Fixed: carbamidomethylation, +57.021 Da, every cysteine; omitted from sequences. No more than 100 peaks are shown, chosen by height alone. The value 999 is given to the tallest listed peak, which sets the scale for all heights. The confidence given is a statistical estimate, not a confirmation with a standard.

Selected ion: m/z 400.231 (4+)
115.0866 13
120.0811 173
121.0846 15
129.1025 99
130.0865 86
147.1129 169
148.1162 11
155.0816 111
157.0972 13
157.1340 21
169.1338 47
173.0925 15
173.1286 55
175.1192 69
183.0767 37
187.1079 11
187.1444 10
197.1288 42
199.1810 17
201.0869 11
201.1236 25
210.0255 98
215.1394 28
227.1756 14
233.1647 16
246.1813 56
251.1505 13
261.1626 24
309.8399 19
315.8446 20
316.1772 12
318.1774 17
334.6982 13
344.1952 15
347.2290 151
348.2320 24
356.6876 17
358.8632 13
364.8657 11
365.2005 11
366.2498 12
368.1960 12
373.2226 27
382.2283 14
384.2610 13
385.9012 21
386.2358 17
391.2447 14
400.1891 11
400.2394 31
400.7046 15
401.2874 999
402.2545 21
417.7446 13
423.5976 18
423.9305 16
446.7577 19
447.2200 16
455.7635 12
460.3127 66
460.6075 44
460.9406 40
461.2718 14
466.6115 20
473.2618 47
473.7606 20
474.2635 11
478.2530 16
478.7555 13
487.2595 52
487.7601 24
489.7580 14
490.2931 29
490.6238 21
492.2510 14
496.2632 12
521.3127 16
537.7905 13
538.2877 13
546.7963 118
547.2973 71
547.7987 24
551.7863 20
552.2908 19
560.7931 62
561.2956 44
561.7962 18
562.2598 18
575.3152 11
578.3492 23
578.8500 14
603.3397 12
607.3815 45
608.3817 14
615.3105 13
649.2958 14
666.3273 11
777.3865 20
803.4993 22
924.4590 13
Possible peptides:
  EAEIHSKPVFITVK, probability 99%
Modifications: none; Protein match: Prostaglandin F2 receptor negative regulator (PTGFRN, Q9P2B2); Residues whose order the peaks leave open: H5-K7, P8-V9
Ion assignments: 120.0811 immonium F, 121.0846 immonium F+i, 129.1025 y1-H2O, 130.0865 y1-NH3, 147.1129 y1, 148.1162 y1+i, 169.1338 int. PV-CO, 173.0925 a2, 173.1286 int. TV-CO, 183.0767 b2-H2O, 187.1444 int. IT-CO, 197.1288 int. PV, 201.0869 b2, 201.1236 int. TV, 215.1394 int. IT, 246.1813 y2, 251.1505 int. IH, 344.1952 int. PVF, 347.2290 y3, 348.2320 y3+i, 385.9012 y10^3, 386.2358 y10^3+i, 402.2545 y7^2, 423.5976 y11^3, 423.9305 y11^3+i, 460.3127 y4, 466.6115 y12^3, 487.2595 b9-H2O^2, 487.7601 b9-H2O^2+i, 490.2931 y13^3, 490.6238 y13^3+i, 496.2632 b9^2, 560.7931 b10-H2O^2, 561.2956 b10-H2O^2+i, 561.7962 b10-H2O^2+2i, 562.2598 b5-H2O, 578.3492 y10^2, 578.8500 y10^2+i, 607.3815 y5, 608.3817 y5+i, 649.2958 b6-H2O, 777.3865 b7-H2O, 803.4993 y7

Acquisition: The sample was taken from Homo sapiens. The sample: material: glioblastoma cell line cells. Spectra were acquired by HCD fragmentation.